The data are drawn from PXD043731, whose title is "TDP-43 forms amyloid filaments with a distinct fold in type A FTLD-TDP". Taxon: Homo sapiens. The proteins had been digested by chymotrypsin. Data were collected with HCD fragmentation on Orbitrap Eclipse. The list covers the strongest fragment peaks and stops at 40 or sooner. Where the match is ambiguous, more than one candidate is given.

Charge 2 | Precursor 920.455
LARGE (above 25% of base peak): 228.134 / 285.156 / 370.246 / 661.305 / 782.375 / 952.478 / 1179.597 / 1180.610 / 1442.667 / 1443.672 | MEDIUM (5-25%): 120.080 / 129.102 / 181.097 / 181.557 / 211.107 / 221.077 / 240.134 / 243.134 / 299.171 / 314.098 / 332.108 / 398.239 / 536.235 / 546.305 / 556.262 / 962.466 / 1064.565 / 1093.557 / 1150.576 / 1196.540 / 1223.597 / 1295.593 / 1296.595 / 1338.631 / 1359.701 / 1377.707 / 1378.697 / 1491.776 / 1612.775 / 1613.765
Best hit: VQGIFVEKYDPTIEDS
Reliability: high, 99%
Runners-up: none
PTMs: none
Share of listed intensity explained: 75%
Bonds covered: 9 of 15
Precursor neutral mass: 1838.895 Da
Residues the ladder does not order: V1-Q2, E7-Y9, P11-T12, I13-E14, D15-S16
Peaks accounted for:
  221.077 y2
  661.305 y6
  1196.540 y10
  1295.593 y11
  1442.667 y12
  1612.775 y14
  228.134 b2
  285.156 b3
  398.239 b4
  1064.565 b9
  1179.597 b10
  1377.707 b12
  332.108 y3-18
  211.107 b2-17
  1359.701 b12-18
  370.246 a4
  243.134 int. IE
  299.171 int. QGI
  536.235 int. EKYD
  556.262 int. PTIED
  120.080 imm(F)
  1180.610 b10 13C
  1296.595 y11 13C
  1443.672 y12 13C
  1613.765 y14 13C